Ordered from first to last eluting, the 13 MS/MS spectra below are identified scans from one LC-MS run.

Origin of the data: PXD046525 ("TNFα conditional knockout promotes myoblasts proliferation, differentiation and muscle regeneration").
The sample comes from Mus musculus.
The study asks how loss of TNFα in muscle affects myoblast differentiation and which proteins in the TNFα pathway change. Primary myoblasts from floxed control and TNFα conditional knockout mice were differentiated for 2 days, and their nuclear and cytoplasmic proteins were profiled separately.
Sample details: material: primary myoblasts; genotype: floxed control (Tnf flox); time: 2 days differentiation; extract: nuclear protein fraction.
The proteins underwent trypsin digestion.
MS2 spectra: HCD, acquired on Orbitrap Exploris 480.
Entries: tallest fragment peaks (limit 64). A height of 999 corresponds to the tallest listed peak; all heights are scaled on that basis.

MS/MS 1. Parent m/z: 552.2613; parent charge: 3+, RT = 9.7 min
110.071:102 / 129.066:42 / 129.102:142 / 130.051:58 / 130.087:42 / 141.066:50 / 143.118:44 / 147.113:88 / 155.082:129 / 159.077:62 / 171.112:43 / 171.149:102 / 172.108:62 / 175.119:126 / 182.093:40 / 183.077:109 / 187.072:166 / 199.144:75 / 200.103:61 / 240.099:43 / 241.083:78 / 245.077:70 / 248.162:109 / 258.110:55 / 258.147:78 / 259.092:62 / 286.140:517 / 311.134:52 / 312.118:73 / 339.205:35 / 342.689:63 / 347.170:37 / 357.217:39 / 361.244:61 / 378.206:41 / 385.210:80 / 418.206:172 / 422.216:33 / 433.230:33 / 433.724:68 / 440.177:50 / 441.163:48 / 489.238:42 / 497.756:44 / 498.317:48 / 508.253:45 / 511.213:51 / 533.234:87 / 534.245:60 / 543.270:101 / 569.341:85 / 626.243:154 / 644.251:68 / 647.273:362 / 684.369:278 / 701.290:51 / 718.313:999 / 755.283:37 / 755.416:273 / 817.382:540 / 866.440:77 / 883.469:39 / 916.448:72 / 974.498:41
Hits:
#1 QAEEADEQANAHLTK 90%
Calculated mass: 1653.7594 Da
Source protein: Myosin-3 (Myh3, P13541)
Protein's organism: Mus musculus
Precursor neutral mass: 1653.762 Da
Stretches of unproven order: Q1-A2, E3-D6, E7-N10, A11-H12
Interpreted peaks:
110.07: imm(H)
129.10: y_1-H2O+
130.09: y_1-NH3+
147.11: y_1+
172.11: a_2+
182.09: b_2-H2O+
183.08: b_2-NH3+
200.10: b_2+
248.16: y_2+
311.13: b_3-H2O+
312.12: b_3-NH3+
361.24: y_3+
433.23: y_8-NH3++
440.18: b_4-H2O+
441.16: b_4-NH3+
497.76: y_9-NH3++
511.21: b_5-H2O+
569.34: y_5+
626.24: b_6-H2O+
644.25: b_6+
755.28: b_7-H2O+
Likely also present: ADVVANDAGDR (2+, m/z 551.76): y_1+ 175.12, b_2+ 187.07, b_3+ 286.14, y_3+ 347.17, b_4+ 385.21, y_4+ 418.21, y_5+ 533.23, y_6+ 647.27, y_7+ 718.31, y_8+ 817.38, y_9+ 916.45

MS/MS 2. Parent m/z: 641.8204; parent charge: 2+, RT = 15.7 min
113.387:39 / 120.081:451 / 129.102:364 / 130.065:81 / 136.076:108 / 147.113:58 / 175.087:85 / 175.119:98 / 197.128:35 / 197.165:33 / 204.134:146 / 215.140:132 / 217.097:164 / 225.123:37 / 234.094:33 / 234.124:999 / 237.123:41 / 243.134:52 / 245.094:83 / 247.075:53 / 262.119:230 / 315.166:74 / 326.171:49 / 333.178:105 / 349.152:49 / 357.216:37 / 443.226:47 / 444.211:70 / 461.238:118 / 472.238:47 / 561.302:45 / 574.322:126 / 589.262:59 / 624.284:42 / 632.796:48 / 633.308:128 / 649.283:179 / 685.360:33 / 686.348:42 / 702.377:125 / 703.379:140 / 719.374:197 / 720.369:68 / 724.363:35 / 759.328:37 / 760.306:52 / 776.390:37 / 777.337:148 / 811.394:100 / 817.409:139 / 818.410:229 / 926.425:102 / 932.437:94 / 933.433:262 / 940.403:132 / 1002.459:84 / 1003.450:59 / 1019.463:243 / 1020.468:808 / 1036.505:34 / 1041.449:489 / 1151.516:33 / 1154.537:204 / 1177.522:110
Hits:
#1 KLDDSYSEAVR 99%
Calculated mass: 1281.6201 Da
Source protein: Kinectin (Ktn1, Q61595)
Protein's organism: Mus musculus
Precursor neutral mass: 1281.626 Da
Stretches of unproven order: S7-V10
Interpreted peaks:
136.08: imm(Y)
175.12: y_1+
357.22: b_3+
472.24: b_4+
561.30: y_5+
633.31: parent-NH3++
724.36: y_6+
811.39: y_7+
926.43: y_8+
1041.45: y_9+
1154.54: y_10+

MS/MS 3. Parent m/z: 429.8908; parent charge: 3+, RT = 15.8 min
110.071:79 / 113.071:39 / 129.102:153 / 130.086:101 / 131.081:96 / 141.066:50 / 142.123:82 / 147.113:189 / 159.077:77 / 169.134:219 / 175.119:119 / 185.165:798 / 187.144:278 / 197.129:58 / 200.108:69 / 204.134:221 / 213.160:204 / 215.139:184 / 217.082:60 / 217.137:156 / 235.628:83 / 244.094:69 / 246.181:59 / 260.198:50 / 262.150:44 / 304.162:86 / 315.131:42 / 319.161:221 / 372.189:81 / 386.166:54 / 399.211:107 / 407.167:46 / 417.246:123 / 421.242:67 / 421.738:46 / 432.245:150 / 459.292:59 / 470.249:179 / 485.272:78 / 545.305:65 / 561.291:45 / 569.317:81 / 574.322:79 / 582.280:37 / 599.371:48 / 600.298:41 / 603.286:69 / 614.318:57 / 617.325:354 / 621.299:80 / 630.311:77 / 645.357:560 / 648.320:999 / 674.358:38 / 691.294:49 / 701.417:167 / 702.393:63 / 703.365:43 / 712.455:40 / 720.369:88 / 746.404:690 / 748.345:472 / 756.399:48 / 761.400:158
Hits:
#1 KDGALEEQIER 90%
Calculated mass: 1286.6466 Da
Source protein: Nuclear cap-binding protein subunit 1 (Ncbp1, Q3UYV9)
Protein's organism: Mus musculus
Precursor neutral mass: 1286.651 Da
Stretches of unproven order: K1-A4
Interpreted peaks:
175.12: y_1+
304.16: y_2+
372.19: b_4+
417.25: y_3+
485.27: b_5+
545.31: y_4+
614.32: b_6+

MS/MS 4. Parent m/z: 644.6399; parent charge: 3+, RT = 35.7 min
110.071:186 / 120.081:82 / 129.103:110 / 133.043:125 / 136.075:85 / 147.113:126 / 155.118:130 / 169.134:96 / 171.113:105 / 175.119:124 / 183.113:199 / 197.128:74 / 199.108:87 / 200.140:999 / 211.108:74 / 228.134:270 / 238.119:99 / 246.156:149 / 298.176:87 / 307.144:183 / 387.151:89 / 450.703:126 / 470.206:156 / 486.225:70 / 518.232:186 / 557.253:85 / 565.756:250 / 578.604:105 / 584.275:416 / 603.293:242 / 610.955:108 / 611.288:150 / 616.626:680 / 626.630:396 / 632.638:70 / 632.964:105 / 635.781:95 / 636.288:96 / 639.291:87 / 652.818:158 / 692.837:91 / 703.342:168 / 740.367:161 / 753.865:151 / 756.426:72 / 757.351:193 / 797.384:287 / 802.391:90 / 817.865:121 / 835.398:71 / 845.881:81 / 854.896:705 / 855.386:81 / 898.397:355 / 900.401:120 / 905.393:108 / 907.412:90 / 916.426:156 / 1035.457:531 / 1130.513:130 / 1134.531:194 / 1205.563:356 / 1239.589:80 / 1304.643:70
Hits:
#1 TPVLEDFPQNDDEKER 90%
Calculated mass: 1930.8908 Da
Source protein: Condensin complex subunit 2 (Ncaph, Q8C156)
Protein's organism: Mus musculus
Precursor neutral mass: 1930.898 Da
Stretches of unproven order: L4-D6, P8-Q9, N10-E15
Interpreted peaks:
120.08: imm(F)
171.11: a_2+
175.12: y_1+
199.11: b_2+
298.18: b_3+
557.25: y_9-NH3++
565.76: y_9++
578.60: y_14+++
610.96: y_15+++
611.29: y_15+++ M+1
639.29: y_10++
802.39: b_7+
817.87: y_13++
905.39: y_7+
907.41: y_15-NH3++
1130.51: y_9+

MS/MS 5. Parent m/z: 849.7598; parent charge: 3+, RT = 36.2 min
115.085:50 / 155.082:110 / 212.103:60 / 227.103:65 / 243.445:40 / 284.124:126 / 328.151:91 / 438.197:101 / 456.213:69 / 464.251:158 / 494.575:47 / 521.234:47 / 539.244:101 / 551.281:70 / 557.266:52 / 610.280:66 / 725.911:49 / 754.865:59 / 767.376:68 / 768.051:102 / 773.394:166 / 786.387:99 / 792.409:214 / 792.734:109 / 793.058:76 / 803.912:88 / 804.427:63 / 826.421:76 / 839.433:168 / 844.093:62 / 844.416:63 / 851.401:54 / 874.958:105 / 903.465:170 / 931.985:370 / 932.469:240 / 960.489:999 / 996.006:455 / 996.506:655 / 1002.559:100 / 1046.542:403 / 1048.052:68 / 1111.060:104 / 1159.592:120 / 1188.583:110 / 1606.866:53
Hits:
#1 ATGPETAGGGAAGGGGGYRPIIQSPGYK 90%
Calculated mass: 2546.2514 Da
Source protein: Proline-rich protein 12 (Prr12, E9PYL2)
Protein's organism: Mus musculus
Precursor neutral mass: 2546.258 Da
Stretches of unproven order: A1-G3, G13-R19, P20-Q23, P25-K28
Interpreted peaks:
155.08: b_2-H2O+
212.10: b_3-H2O+
227.10: int(PE)
284.12: int(GPE)
328.15: int(PET)
438.20: b_5-H2O+
456.21: b_5+
464.25: y_4+
539.24: b_6-H2O+
551.28: y_5+
557.27: b_6+
610.28: b_7-H2O+
773.39: y_25+++
803.91: y_16++
839.43: y_17++
844.09: parent-NH3+++
874.96: y_18++
903.47: y_19++
931.99: y_20++
960.49: y_21++
996.01: y_22++
996.51: y_22++ M+1
1002.56: y_9+
1046.54: y_23++
1111.06: y_24++
1159.59: y_25++
1606.87: y_16+

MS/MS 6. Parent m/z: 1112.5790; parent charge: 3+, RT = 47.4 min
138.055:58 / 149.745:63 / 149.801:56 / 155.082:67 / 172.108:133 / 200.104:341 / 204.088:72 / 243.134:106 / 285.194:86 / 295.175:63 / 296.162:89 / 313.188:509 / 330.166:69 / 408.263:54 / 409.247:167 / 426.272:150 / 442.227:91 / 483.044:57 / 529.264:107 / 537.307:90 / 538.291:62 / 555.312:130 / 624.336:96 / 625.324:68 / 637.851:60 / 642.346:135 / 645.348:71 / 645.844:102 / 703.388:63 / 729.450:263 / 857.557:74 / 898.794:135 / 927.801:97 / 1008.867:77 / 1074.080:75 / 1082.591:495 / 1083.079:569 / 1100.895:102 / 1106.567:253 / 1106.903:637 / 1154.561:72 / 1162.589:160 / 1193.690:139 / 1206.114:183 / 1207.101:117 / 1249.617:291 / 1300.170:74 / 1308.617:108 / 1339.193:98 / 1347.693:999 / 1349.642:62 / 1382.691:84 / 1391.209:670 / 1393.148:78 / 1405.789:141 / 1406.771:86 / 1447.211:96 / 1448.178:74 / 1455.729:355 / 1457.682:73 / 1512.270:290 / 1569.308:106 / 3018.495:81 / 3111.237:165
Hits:
#1 QAILESPVSSC(+57.02)PPELANHPDAQHKPGTILTK 90%
Calculated mass: 3334.6980 Da
Source protein: Probable ATP-dependent RNA helicase DDX23 (Ddx23, D3Z0M9)
Protein's organism: Mus musculus
Precursor neutral mass: 3334.715 Da
Stretches of unproven order: Q1-A2, P7-V8, P12-H18, P19-D20, A21-H23, P25-K31
Interpreted peaks:
155.08: int(PG)
172.11: a_2+
200.10: b_2+
243.13: int(LE)
285.19: a_3+
295.18: b_3-H2O+
296.16: b_3-NH3+
313.19: b_3+
330.17: int(LES)
408.26: b_4-H2O+
409.25: b_4-NH3+
426.27: b_4+
537.31: b_5-H2O+
538.29: b_5-NH3+
555.31: b_5+
624.34: b_6-H2O+
625.32: b_6-NH3+
642.35: b_6+
703.39: y_13++
729.45: y_7+
857.56: y_8+
1074.08: y_20-NH3++
1082.59: y_20++
1106.57: parent-H2O+++
1106.90: parent-NH3+++
1154.56: b_11-H2O+
1162.59: y_21++
1193.69: y_11+
1206.11: y_22++
1249.62: y_23++
1339.19: y_25-NH3++
1347.69: y_25++
1349.64: b_13-NH3+
1382.69: y_26-NH3++
1391.21: y_26++
1405.79: y_13+
1447.21: y_27-NH3++
1455.73: y_27++
1512.27: y_28++

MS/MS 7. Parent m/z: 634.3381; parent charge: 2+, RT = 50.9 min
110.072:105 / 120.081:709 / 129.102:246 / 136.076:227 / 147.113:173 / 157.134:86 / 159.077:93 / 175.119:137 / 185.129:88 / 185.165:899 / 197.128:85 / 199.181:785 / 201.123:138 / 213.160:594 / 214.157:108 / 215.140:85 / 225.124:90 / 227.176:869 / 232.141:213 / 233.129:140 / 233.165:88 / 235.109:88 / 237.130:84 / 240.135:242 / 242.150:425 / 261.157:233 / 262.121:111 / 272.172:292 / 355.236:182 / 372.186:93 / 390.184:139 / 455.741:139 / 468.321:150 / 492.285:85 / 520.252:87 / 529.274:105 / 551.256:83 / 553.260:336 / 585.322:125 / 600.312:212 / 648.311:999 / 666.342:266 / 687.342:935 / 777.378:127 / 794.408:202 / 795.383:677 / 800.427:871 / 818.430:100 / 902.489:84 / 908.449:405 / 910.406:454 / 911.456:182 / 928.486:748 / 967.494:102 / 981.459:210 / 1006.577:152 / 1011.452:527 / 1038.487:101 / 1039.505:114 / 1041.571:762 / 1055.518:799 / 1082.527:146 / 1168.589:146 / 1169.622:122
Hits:
#1 VLFNQLYENK 99%
Calculated mass: 1266.6608 Da
Source protein: Dedicator of cytokinesis protein 1 (Dock1, Q8BUR4)
Protein's organism: Mus musculus
Precursor neutral mass: 1266.662 Da
Stretches of unproven order: Y7-E8
Interpreted peaks:
120.08: imm(F)
129.10: y_1-H2O+
136.08: imm(Y)
147.11: y_1+
185.17: a_2+
213.16: b_2+
261.16: y_2+
372.19: y_3-H2O+
553.26: y_4+
666.34: y_5+
777.38: y_6-NH3+
794.41: y_6+
908.45: y_7+
1038.49: y_8-NH3+
1055.52: y_8+
1168.59: y_9+
Likely also present: IIIQLSAQEPR (2+, m/z 634.37): y_1+ 175.12, b_2+ 227.18, y_2+ 272.17, b_4+ 468.32, y_4+ 529.27, y_5+ 600.31, y_6+ 687.34, y_7+ 800.43, y_8+ 928.49, y_9+ 1041.57

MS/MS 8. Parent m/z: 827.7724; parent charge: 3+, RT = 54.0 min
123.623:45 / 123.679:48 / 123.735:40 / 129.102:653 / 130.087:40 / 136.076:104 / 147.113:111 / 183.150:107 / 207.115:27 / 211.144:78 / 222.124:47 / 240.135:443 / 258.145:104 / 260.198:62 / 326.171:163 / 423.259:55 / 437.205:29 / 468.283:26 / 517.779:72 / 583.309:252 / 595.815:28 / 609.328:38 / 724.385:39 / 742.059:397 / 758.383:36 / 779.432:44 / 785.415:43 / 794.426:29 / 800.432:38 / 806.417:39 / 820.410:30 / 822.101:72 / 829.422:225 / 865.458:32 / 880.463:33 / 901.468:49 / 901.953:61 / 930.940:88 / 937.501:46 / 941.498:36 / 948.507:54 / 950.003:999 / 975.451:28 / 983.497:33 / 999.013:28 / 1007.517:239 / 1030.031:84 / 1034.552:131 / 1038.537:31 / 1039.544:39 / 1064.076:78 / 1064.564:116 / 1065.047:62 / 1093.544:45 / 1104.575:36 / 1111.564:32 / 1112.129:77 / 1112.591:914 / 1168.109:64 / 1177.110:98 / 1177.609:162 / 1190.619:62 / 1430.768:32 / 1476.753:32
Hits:
#1 KEPLDPSQRPLGEPSAGLGEYLK 99%
Calculated mass: 2480.2911 Da
Precursor neutral mass: 2480.295 Da
Stretches of unproven order: S7-R9, P10-E13, S15-A16, G19-E20
Interpreted peaks:
129.10: y_1-H2O+
130.09: y_1-NH3+
136.08: imm(Y)
147.11: y_1+
183.15: int(PL-CO)
211.14: int(PL)
240.14: b_2-H2O+
258.15: b_2+
260.20: y_2+
326.17: int(PLD)
423.26: y_3+
468.28: b_4+
517.78: y_10++
583.31: b_5+
609.33: y_5+
724.39: b_13++
742.06: y_21+++
779.43: y_7+
785.42: y_15-NH3++
822.10: parent-NH3+++
880.46: b_17++
901.47: y_17++
937.50: y_9+
941.50: y_18-NH3++
950.00: y_18++
999.01: y_19-NH3++
1007.52: y_19++
1030.03: b_20++
1034.55: y_10+
1064.08: y_20++
1111.56: b_21++
1112.59: y_21++
1168.11: b_22++
1177.11: y_22++
1177.61: y_22++ M+1
1430.77: y_14+

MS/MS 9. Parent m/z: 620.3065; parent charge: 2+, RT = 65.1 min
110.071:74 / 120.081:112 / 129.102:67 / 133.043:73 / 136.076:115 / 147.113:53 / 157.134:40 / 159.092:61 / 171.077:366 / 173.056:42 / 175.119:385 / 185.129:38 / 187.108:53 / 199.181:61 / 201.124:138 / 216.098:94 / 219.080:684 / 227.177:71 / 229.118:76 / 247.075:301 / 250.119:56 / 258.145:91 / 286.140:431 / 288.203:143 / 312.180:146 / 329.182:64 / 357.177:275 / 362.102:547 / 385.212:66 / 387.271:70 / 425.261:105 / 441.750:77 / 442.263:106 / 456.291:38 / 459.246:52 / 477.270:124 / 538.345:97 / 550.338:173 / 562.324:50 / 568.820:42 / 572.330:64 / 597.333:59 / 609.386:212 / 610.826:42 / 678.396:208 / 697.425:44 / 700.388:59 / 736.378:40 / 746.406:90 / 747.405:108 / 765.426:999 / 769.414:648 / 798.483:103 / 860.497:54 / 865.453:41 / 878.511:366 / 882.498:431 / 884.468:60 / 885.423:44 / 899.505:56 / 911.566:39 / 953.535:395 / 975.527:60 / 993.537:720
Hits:
#1 DMDLSQYVIR 99%
Calculated mass: 1238.5965 Da
Source protein: RNA cytidine acetyltransferase (Nat10, Q8K224)
Protein's organism: Mus musculus
Precursor neutral mass: 1238.598 Da
Stretches of unproven order: D1-M2
Interpreted peaks:
136.08: imm(Y)
175.12: y_1+
201.12: int(LS)
216.10: int(SQ)
219.08: a_2+
229.12: int(DL)
247.08: b_2+
288.20: y_2+
329.18: int(LSQ)
362.10: b_3+
387.27: y_3+
550.34: y_4+
678.40: y_5+
765.43: y_6+
860.50: y_7-H2O+
878.51: y_7+
975.53: y_8-H2O+
993.54: y_8+

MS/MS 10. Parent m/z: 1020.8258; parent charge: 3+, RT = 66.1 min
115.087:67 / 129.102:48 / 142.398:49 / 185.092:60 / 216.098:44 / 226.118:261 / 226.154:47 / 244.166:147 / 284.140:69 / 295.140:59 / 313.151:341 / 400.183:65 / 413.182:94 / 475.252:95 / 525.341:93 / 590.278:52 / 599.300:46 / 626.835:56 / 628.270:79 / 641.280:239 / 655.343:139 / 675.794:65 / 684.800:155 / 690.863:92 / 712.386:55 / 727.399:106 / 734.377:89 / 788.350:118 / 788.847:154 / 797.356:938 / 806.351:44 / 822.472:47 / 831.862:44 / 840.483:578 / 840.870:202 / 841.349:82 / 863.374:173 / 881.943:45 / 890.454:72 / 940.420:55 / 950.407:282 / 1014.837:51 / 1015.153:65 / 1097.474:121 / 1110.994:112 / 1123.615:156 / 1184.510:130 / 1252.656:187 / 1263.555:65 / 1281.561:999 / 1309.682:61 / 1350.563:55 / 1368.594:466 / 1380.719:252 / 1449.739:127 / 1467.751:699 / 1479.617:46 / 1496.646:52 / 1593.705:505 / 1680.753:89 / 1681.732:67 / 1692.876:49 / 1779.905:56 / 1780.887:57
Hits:
#1 KPSLVSDLPWEGASPQSPSFSGSEDSGSPK 99%
Calculated mass: 3059.4360 Da
Source protein: Beta-2-syntrophin (Sntb2, Q61235)
Protein's organism: Mus musculus
Precursor neutral mass: 3059.456 Da
Stretches of unproven order: K1-P2, S3-V5, S6-D7, P9-W10, S23-E24, S26-S28, P29-K30
Interpreted peaks:
129.10: y_1-H2O+
185.09: int(PS)
216.10: int(QS)
226.12: int(PQ)
226.15: b_2+
244.17: y_2+
284.14: int(PW)
295.14: int(SPQ-H2O)
313.15: int(SPQ)
400.18: int(SPQS)
413.18: int(PWE)
475.25: y_5+
525.34: b_5+
590.28: y_6+
599.30: int(PSLVSD)
626.84: b_11++
628.27: int(PWEGAS)
641.28: y_13++
655.34: b_12++
675.79: y_14-H2O++
684.80: y_14++
690.86: b_13++
727.40: b_7+
734.38: b_14++
788.35: y_8-H2O+
788.85: y_16-NH3++
797.36: y_16++
806.35: y_8+
822.47: b_8-H2O+
831.86: y_17-H2O++
840.48: b_8+
840.87: y_17++
863.37: y_9+
881.94: b_17-NH3++
890.45: b_17++
950.41: y_10+
1015.15: parent-NH3+++
1097.47: y_11+
1110.99: y_22++
1123.62: b_10+
1184.51: y_12+
1252.66: b_11+
1263.56: y_13-H2O+
1281.56: y_13+
1309.68: b_12+
1368.59: y_14+
1380.72: b_13+
1449.74: b_14-H2O+
1467.75: b_14+
1479.62: y_15-NH3+
1496.65: y_15+
1593.71: y_16+
1680.75: y_17+
1692.88: b_16+
1779.91: b_17+

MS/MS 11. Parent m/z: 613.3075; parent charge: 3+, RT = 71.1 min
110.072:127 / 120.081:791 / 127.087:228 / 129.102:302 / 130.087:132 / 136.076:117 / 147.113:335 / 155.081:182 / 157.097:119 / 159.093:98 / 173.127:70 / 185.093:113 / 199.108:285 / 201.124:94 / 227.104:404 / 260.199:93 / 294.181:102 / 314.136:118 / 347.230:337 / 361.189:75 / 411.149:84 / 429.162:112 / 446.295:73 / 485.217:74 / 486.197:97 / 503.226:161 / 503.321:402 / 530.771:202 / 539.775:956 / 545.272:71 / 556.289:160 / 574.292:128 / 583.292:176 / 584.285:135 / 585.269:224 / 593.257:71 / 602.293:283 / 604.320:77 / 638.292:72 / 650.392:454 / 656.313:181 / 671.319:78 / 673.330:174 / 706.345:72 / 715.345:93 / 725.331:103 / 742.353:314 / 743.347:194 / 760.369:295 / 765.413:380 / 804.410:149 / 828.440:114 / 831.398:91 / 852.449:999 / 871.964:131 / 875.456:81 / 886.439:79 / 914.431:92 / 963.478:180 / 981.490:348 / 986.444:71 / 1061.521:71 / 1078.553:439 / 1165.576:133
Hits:
#1 GPSFNVASPESDFGVSLK 99%
Calculated mass: 1836.8894 Da
Source protein: AHNAK nucleoprotein (Ahnak, E9Q616)
Protein's organism: Mus musculus
Precursor neutral mass: 1836.901 Da
Stretches of unproven order: G1-P2, S3-N5
Interpreted peaks:
120.08: imm(F)
127.09: a_2+
129.10: y_1-H2O+
130.09: y_1-NH3+
147.11: y_1+
155.08: b_2+
157.10: int(GV)
185.09: int(PS)
199.11: int(PE-CO)
201.12: int(SL)
227.10: int(PE)
260.20: y_2+
314.14: int(SPE)
347.23: y_3+
361.19: int(FNV)
429.16: int(PESD)
446.30: y_4+
485.22: b_5-H2O+
486.20: b_5-NH3+
503.23: b_5+
503.32: y_5+
530.77: y_10-H2O++
539.78: y_10++
545.27: int(PSFNV)
574.29: y_11-H2O++
583.29: y_11++
584.29: b_6-H2O+
585.27: b_6-NH3+
602.29: b_6+
650.39: y_6+
656.31: b_7-NH3+
673.33: b_7+
742.35: b_8-H2O+
743.35: b_8-NH3+
760.37: b_8+
765.41: y_7+
852.45: y_8+
963.48: y_9-H2O+
981.49: y_9+
1061.52: y_10-NH3+
1078.55: y_10+
1165.58: y_11+

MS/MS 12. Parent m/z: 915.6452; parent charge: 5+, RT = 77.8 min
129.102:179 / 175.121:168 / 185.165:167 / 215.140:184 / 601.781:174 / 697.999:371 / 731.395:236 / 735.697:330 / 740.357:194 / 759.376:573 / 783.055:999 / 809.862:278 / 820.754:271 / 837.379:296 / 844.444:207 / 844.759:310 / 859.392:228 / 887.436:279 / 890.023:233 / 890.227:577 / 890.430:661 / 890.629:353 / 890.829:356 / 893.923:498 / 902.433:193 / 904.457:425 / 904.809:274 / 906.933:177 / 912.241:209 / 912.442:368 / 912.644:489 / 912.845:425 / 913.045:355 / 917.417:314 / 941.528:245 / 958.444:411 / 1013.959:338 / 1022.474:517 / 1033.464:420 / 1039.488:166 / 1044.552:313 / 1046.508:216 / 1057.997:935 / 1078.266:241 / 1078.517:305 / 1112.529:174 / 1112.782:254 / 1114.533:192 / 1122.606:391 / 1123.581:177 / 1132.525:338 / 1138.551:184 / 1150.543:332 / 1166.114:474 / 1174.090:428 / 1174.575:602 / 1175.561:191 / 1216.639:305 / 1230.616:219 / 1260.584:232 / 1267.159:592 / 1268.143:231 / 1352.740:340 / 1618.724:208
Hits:
#1 KHEAFESDLAAHQDRVEQIAAIAQELNELDYHDAVNVNDR 90%
Calculated mass: 4573.1858 Da
Source protein: Alpha-actinin-2 (Actn2, Q9JI91)
Protein's organism: Mus musculus
Precursor neutral mass: 4573.190 Da
Stretches of unproven order: H2-Q18, N27-D30, D33-D39
Interpreted peaks:
175.12: y_1+
601.78: y_10++
698.00: b_18+++
735.70: b_19+++
759.38: b_20+++
783.06: b_21+++
820.75: b_22+++
837.38: y_14++
890.02: y_39^5
890.23: y_39^5 M+1
890.43: y_39^5 M+2
890.63: y_39^5 M+3
893.92: y_15++
902.43: y_8+
912.24: parent-NH3^5
912.44: parent-NH3^5 M+1
912.64: parent-NH3^5 M+2
912.85: parent-NH3^5 M+3
958.44: y_16++
1013.96: y_17-NH3++
1022.47: y_17++
1039.49: y_9+
1046.51: b_18++
1058.00: y_18++
1114.53: y_19++
1138.55: b_20++
1174.09: b_21++
1230.62: b_22++

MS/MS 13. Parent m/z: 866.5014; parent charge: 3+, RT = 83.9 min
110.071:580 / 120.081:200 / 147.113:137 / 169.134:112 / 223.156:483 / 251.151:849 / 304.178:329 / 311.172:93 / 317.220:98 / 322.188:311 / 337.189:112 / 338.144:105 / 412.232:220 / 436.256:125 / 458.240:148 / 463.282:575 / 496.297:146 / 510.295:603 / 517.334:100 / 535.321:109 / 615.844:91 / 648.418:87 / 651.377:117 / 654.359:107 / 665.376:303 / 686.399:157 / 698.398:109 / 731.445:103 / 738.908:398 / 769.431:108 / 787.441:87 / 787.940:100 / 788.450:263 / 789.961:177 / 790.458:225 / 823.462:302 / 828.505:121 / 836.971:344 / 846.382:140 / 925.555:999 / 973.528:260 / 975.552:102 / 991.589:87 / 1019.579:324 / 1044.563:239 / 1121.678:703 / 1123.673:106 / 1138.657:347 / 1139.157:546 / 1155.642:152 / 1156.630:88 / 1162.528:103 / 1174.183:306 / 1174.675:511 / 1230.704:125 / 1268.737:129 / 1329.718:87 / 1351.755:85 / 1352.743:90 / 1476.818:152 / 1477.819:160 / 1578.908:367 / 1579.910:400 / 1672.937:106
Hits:
#1 HLAPPGLHPVPGGVFPVPPAAVVLMK 99%
Calculated mass: 2596.4716 Da
Precursor neutral mass: 2596.482 Da
Stretches of unproven order: P4-L7, P9-V10, P11-G13, A20-M25
Interpreted peaks:
110.07: imm(H)
120.08: imm(F)
147.11: y_1+
223.16: a_2+
251.15: b_2+
304.18: b_3-H2O+
311.17: int(VPGG)
322.19: b_3+
337.19: int(PPAA)
412.23: b_8++
436.26: int(PPAAV)
458.24: int(PGGVF)
463.28: y_9++
510.30: b_10++
615.84: b_13++
665.38: b_14++
686.40: b_7+
731.45: y_7+
738.91: b_15++
787.44: b_16++
787.94: b_16++ M+1
789.96: y_16++
790.46: y_16++ M+1
823.46: b_8+
828.51: y_8+
836.97: b_17++
925.56: y_9+
991.59: a_10+
1019.58: b_10+
1121.68: y_11+
1138.66: y_23++
1139.16: y_23++ M+1
1155.64: b_12-H2O+
1174.18: y_24++
1174.68: y_24++ M+1
1230.70: y_25++
1268.74: y_12+
1476.82: b_15+
1477.82: b_15+ M+1
1578.91: y_16+
1579.91: y_16+ M+1
1672.94: b_17+
Likely also present: AHEPTYFTVDC(+57.02)TEAGQGDVSIGIK (3+, m/z 865.74): y_3+ 317.22, b_3+ 338.14, y_5+ 517.33, y_8+ 788.45, b_7+ 846.38, y_10+ 973.53